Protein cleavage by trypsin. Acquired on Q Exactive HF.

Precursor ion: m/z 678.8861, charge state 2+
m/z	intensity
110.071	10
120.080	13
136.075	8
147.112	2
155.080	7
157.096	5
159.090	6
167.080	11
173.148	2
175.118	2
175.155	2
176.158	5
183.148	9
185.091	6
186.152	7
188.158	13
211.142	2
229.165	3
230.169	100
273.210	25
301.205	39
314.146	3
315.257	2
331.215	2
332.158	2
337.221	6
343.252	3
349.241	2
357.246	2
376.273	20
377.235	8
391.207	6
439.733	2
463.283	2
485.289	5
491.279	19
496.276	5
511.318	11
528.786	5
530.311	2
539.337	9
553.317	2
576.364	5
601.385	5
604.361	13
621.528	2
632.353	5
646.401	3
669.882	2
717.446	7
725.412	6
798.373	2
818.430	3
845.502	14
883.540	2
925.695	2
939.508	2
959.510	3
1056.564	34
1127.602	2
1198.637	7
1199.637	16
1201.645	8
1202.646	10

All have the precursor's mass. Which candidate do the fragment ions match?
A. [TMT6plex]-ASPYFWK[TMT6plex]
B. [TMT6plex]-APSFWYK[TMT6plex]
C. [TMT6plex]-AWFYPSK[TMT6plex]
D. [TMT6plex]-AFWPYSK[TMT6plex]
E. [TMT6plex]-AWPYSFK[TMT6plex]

B; [TMT6plex]-APSFWYK[TMT6plex].

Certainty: 99%
Marked peaks:
ion	m/z
y1+ +K[TMT6plex]	376.273
y2+ +Y	539.337
y3+ +W	725.412
y5+ +SF	959.510
y6+ +P	1056.564
y6++	528.786
b1+ +[TMT6plex]-A	301.205
b3+ +PS	485.289
b4+ +F	632.353
b5+ +W	818.430
a1+	273.210
a4+	604.361
prec-H2O++	669.882
int. PSF-H2O	314.146
int. PSF	332.158
immonium F	120.080
immonium Y	136.075
immonium W	159.090
tag ion	230.169